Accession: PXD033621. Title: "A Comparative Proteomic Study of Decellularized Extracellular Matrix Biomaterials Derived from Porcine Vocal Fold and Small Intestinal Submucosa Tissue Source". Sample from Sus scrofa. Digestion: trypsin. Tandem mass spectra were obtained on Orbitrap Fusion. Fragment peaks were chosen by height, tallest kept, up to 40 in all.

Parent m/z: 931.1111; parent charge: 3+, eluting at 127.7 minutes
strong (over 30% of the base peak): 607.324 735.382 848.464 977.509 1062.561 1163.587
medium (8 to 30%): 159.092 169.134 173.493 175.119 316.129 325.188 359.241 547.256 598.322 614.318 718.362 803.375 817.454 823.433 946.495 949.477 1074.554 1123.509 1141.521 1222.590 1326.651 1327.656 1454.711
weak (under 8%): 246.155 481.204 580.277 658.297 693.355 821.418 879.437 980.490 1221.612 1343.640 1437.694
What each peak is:
- 159.092: imm W
- 175.119: y1
- 316.129: internal WE
- 325.188: internal PVQ
- 547.256: b6-H2O
- 607.324: y5
- 735.382: y6
- 803.375: internal PVQYWE
- 848.464: y7
- 977.509: y8
- 1123.509: b11-H2O
- 1141.521: b11
- 1163.587: y9
- 1326.651: y10
- 1327.656: y10 M+1
- 1437.694: y11-NH3
- 1454.711: y11
Candidate sequences:
#1 ASYSGVSLFS[+27.9949]NPVQYWEIQPSTFR	0.10
#2 ASYSGVS[+27.9949]LFSNPVQYWEIQPSTFR	0.10
#3 AS[+27.9949]YSGVSLFSNPVQYWEIQPSTFR	0.05
#4 [+27.9949]-ASYSGVSLFSNPVQYWEIQPSTFR	0.05
The fragments leave the site open.